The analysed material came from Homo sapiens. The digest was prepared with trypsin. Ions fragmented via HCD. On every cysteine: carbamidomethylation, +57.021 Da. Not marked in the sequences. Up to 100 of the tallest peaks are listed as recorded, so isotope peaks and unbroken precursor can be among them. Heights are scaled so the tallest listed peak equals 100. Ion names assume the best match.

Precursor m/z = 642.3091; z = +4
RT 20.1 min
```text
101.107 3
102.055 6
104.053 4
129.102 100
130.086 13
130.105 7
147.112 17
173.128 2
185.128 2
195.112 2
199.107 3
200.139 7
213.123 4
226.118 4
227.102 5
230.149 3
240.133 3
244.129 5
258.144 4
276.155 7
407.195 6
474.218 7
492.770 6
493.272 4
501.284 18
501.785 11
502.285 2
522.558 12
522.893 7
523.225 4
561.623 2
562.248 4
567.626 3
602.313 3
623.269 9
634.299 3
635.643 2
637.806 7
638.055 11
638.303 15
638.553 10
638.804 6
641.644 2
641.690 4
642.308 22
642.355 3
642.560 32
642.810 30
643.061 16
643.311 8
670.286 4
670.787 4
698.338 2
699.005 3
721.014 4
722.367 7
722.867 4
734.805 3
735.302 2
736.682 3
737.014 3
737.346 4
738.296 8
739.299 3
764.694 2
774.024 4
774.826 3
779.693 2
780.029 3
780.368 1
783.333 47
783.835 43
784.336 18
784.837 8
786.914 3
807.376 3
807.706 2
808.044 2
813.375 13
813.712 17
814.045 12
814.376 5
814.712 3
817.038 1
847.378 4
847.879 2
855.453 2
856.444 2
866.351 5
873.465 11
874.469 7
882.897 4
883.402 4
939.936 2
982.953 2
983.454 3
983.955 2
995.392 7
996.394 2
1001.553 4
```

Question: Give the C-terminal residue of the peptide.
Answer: The residue is lysine (K).

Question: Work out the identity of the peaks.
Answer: 147.112 y1 | 276.155 y2 | 407.195 y3 | 623.269 y5 | 738.296 y6 | 866.351 y7 | 995.392 y8 | 562.248 y9^2+ | 670.286 y11^2+ | 734.805 y12^2+ | 783.333 y13^2+ | 522.558 y13^3+ | 847.378 y14^2+ | 882.897 y15^2+ | 982.953 y17^2+ | 698.338 y18^3+ | 736.682 y19^3+ | 779.693 y20^3+ | 813.375 y21^3+ | 230.149 b2 | 474.218 b4 | 602.313 b5 | 873.465 b8 | 1001.553 b9 | 501.284 b9^2+ | 722.367 b13^2+ | 567.626 b15^3+ | 807.376 b21^3+ | 129.102 y1-H2O | 130.086 y1-NH3 | 258.144 y2-H2O | 774.826 y13-NH3^2+ | 213.123 b2-NH3 | 855.453 b8-H2O | 856.444 b8-NH3 | 492.770 b9-NH3^2+ | 101.107 a1 | 637.806 parent-H2O^4+ | 638.055 parent-NH3^4+ | 642.308 parent^4+ | 185.128 int(LA) | 199.107 int(PE-CO) | 200.139 int(AK) | 227.102 int(PE) | 244.129 int(DK) | 102.055 immonium E | 104.053 immonium M | 130.105 y1-H2O M+1 | 493.272 b9-NH3^2+ M+1 | 501.785 b9^2+ M+1 | 502.285 b9^2+ M+2 | 522.893 y13^3+ M+1 | 523.225 y13^3+ M+2 | 638.303 parent-NH3^4+ M+1 | 638.553 parent-NH3^4+ M+2 | 638.804 parent-NH3^4+ M+3 | 642.560 parent^4+ M+1 | 642.810 parent^4+ M+2 | 643.061 parent^4+ M+3 | 670.787 y11^2+ M+1 | 722.867 b13^2+ M+1 | 735.302 y12^2+ M+1 | 737.014 y19^3+ M+1 | 737.346 y19^3+ M+2 | 739.299 y6 M+1 | 780.029 y20^3+ M+1 | 780.368 y20^3+ M+2 | 783.835 y13^2+ M+1 | 784.336 y13^2+ M+2 | 784.837 y13^2+ M+3 | 807.706 b21^3+ M+1 | 808.044 b21^3+ M+2 | 813.712 y21^3+ M+1 | 814.045 y21^3+ M+2 | 814.376 y21^3+ M+3 | 847.879 y14^2+ M+1 | 874.469 b8 M+1 | 883.402 y15^2+ M+1 | 983.454 y17^2+ M+1 | 983.955 y17^2+ M+2 | 996.394 y8 M+1

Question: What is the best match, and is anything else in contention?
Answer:
#1 KTEDKSLAKPETDKEQDSEMEK 0.99

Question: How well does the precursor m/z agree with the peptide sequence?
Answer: The calculated value is m/z 642.3102, and the resulting error is -1.7 ppm.

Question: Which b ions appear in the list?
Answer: b2, b4, b5, b8, b9, b13, b15 and b21.